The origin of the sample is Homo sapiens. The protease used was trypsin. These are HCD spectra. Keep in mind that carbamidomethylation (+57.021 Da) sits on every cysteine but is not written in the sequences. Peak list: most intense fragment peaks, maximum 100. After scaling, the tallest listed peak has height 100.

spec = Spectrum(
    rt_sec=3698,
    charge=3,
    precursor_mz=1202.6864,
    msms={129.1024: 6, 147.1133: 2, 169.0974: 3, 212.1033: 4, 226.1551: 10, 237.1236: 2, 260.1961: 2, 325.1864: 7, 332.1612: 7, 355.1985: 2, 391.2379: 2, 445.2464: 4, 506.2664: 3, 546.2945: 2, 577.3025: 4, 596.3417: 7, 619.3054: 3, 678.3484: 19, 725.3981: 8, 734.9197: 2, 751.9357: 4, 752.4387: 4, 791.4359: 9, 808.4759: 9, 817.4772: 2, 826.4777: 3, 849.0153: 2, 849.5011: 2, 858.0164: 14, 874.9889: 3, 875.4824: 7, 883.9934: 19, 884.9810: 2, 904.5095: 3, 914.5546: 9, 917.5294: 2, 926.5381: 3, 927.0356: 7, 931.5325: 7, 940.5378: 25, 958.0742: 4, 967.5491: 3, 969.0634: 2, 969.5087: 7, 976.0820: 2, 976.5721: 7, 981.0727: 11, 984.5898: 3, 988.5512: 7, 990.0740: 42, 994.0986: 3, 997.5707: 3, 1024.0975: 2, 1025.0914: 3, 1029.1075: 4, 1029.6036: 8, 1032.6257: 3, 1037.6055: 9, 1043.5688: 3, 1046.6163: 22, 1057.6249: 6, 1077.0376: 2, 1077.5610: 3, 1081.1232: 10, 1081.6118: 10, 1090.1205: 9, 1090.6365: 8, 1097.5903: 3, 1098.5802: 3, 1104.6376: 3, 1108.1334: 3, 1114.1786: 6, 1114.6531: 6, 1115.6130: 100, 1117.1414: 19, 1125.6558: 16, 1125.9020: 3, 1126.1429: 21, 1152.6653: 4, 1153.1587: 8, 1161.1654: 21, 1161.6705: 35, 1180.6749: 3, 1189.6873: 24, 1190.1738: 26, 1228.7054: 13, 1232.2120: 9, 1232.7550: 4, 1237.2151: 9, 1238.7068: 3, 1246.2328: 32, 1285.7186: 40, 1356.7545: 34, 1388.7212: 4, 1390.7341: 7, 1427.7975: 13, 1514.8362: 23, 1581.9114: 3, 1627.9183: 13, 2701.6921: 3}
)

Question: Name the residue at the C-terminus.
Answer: K (lysine).

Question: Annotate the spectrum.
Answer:
y1 +K 147.1133
y2 +I 260.1961
y3 +M 391.2379
y4 +D 506.2664
y5 +A 577.3025
y6 +T 678.3484
y7 +I 791.4359
y8 +L 904.5095
y10 +PN 1115.6130
y11 +I 1228.7054
y12 +G 1285.7186
y13 +A 1356.7545
y14 +A 1427.7975
y15 +S 1514.8362
y16 +I 1627.9183
y31 3+ 1114.6531
b5 619.3054
b8 +QLK 988.5512
b14 2+ 826.4777
b15 2+ +D 883.9934
b16 2+ +I 940.5378
b17 2+ +V 990.0740
b18 2+ +I 1046.6163
b19 2+ +S 1090.1205
b20 2+ +A 1125.6558
b21 2+ +A 1161.1654
b22 2+ +G 1189.6873
b23 2+ +I 1246.2328
y1-H2O 129.1024
y10-H2O 1097.5903
y10-NH3 1098.5802
b14-H2O 2+ 817.4772
b15-H2O 2+ 874.9889
b15-NH3 2+ 875.4824
b16-H2O 2+ 931.5325
b17-H2O 2+ 981.0727
b18-H2O 2+ 1037.6055
b19-H2O 2+ 1081.1232
b19-NH3 2+ 1081.6118
b20-NH3 2+ 1117.1414
b21-NH3 2+ 1152.6653
b22-H2O 2+ 1180.6749
b23-H2O 2+ 1237.2151
a2 237.1236
internal PN 212.1033
internal PK 226.1551
internal IPN 325.1864
internal PKE 355.1985
internal PKEQL 596.3417
b21-NH3 2+ M+1 1153.1587
b21 2+ M+1 1161.6705

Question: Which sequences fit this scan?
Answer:
1. YTPKEQLKKHTILADIVISAAGIPNLITADMIK | 99%